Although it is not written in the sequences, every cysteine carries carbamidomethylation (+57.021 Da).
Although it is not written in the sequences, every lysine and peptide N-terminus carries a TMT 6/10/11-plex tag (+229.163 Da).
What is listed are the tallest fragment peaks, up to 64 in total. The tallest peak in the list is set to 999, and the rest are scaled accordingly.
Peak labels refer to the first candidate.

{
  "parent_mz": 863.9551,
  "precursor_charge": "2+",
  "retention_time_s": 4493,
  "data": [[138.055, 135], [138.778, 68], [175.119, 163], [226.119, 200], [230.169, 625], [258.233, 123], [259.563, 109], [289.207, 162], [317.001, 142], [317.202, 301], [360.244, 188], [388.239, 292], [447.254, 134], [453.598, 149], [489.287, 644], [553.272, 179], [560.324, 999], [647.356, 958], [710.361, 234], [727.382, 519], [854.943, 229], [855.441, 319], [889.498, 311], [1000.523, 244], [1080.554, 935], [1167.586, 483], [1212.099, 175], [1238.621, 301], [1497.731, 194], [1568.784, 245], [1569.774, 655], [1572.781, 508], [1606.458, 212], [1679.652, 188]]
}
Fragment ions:
175.12: y1+
226.12: int PQ
230.17: tag ion
289.21: a1+
317.20: b1+
360.24: a2+
388.24: b2+
489.29: b3+
553.27: int PQAQQ
560.32: b4+
647.36: b5+
710.36: y6-NH3+
727.38: y6+
854.94: parent-H2O++
855.44: y7+
1000.52: b8+
1080.55: y9+
1167.59: y10+
1238.62: y11+
Candidate: SATASPQQPQAQQR
Confidence in the match: 99%
Modifications: only the fixed ones
Calculated monoisotopic mass: 1725.8961 Da
Error: -0.3 ppm
Matched intensity: 70%
Residues whose order the peaks leave open: P6-Q7, P9-Q13

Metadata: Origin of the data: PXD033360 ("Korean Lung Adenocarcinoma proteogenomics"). The biological source of the sample is Homo sapiens. The sample: material: lung tissue; clinical group: never-smoker lung adenocarcinoma without EGFR or ALK alteration; extract: tryptic peptides, high-pH reversed-phase fraction, global proteome; fraction: 20. Protease used: trypsin. Precursors were fragmented using HCD; instrument: Q Exactive.